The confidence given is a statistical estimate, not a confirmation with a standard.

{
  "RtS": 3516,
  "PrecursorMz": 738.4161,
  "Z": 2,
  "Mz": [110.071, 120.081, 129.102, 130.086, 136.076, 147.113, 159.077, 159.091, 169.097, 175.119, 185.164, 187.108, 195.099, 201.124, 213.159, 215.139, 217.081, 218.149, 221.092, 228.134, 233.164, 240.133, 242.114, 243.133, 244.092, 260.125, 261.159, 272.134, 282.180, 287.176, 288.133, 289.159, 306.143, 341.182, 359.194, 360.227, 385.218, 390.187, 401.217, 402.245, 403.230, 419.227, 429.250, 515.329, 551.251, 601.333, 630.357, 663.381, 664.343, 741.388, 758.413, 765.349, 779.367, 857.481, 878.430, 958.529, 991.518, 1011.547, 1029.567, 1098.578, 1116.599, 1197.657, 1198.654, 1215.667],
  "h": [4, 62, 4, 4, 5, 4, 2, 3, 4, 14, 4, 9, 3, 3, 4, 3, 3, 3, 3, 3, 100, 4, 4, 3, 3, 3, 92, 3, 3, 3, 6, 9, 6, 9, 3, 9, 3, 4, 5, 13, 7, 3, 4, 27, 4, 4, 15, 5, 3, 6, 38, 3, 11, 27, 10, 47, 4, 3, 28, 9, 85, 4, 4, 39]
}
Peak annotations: 175.12 y1+ | 289.16 y2+ | 402.25 y3+ | 515.33 y4+ | 630.36 y5+ | 758.41 y6+ | 857.48 y7+ | 958.53 y8+ | 1029.57 y9+ | 1116.60 y10+ | 1215.67 y11+ | 261.16 b2+ | 360.23 b3+ | 272.13 y2-NH3+ | 385.22 y3-NH3+ | 741.39 y6-NH3+ | 1011.55 y9-H2O+ | 1098.58 y10-H2O+ | 1197.66 y11-H2O+ | 601.33 b6-H2O+ | 233.16 a2+ | 159.08 internal SA | 169.10 internal VS-H2O | 185.16 internal LV-CO | 187.11 internal VS | 201.12 internal TV | 213.16 internal LV | 228.13 internal VQ | 242.11 internal SAT-H2O | 244.09 internal QD | 260.13 internal SAT | 359.19 internal VSAT | 120.08 imm. F | 1198.65 y11-H2O+ isotope
ID: FLVSATVQDILNR
Probability correct: 0.99
Runners-up: n/a
Chemical formula: C66H110N18O20
Calculated monoisotopic mass: 1474.8144 Da
Matched intensity: 84%
Neutral mass: 1474.818 Da
Termini: one end was not made by the enzyme

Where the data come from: Enzyme used for proteolysis: trypsin. Precursors were fragmented using HCD; instrument: Q Exactive.